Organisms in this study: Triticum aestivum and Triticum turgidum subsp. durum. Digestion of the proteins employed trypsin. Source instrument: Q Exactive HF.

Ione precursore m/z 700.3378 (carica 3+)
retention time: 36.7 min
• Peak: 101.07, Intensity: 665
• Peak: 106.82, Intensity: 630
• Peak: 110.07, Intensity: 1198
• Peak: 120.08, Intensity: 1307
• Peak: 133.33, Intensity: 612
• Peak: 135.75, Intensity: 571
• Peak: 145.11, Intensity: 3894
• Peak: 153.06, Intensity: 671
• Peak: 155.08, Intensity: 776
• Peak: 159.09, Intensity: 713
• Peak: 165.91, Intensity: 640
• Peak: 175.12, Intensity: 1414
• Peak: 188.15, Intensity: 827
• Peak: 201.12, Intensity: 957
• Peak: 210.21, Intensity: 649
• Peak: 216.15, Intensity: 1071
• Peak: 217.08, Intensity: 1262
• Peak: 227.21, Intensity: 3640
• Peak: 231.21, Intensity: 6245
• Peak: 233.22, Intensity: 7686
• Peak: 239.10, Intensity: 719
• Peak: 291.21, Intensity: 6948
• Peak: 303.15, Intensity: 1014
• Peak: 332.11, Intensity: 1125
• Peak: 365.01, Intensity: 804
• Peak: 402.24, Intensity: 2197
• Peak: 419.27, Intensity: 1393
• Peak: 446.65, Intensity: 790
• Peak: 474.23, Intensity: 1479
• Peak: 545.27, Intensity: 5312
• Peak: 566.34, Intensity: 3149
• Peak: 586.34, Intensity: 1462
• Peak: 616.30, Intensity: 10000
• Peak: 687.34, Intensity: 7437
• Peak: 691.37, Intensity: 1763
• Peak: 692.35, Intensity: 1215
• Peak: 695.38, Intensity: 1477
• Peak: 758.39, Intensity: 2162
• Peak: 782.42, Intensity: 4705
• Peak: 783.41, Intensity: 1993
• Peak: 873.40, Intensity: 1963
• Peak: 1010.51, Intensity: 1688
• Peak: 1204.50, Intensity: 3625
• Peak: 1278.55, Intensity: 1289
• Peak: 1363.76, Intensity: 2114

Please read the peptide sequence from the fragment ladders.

The 3+ precursor ion, m/z 700.3378, has neutral mass 2097.992 Da.

y-ion series, C-terminus onward, starting at 19.018 (water plus a proton):
y1 291.21: +272.19 = K(+144.10)
y2 419.27: +128.06 = Q
y3 566.34: +147.07 = F
y4 695.38: +129.04 = E
y5 782.42: +87.04 = S
y7 1010.51: +228.09 = a gap that may be M + P, or N + N (this step gives no order)
MH+ exceeds the last y ion by 1088.49, corresponding to a gap, left open

b fragments, read from the N-terminus, starting with one proton (1.007):
b1 216.15: +215.14 = A with the terminal +144.10
b3 474.23: +258.08 = a mass that would fit E + E
b4 545.27: +71.04 = A
b5 616.30: +71.03 = A
b6 687.34: +71.04 = A
b7 758.39: +71.05 = A
b8 873.40: +115.01 = D
b(n) 1204.50: +331.10 = a gap, left open

From b 873.40, y 1010.51 and the neutral mass: 216.10 = a gap, left open
From b 1204.50, y 1010.51 and the neutral mass: 115.00 = D
From b 1204.50, y 782.42 and the neutral mass: 113.09 = L/I

Together the steps give [iTRAQ4plex]-A[gap 258.08]AAAAD[gap 216.10]DLSEFQK[iTRAQ4plex], with each open stretch written as its mass. Any L could be I.

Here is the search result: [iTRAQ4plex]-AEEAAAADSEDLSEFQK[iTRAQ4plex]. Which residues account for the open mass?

EE weighs 258.085, for the gap of 258.08.
SE weighs 216.075, for the gap of 216.10.
Its calculated mass is 2097.995 Da, and the precursor gives 2097.992.

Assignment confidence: 99%
Peaks accounted for:
* 101.07 = imm(Q)
* 120.08 = imm(F)
* 145.11 = whole tag
* 188.15 = a1
* 201.12 = int. LS
* 216.15 = b1
* 217.08 = int. SE
* 291.21 = y1
* 332.11 = int. DSE
* 402.24 = y2-NH3
* 419.27 = y2
* 474.23 = b3
* 545.27 = b4
* 566.34 = y3
* 616.30 = b5
* 687.34 = b6
* 695.38 = y4
* 758.39 = b7
* 782.42 = y5
* 873.40 = b8
* 1010.51 = y7
* 1204.50 = b11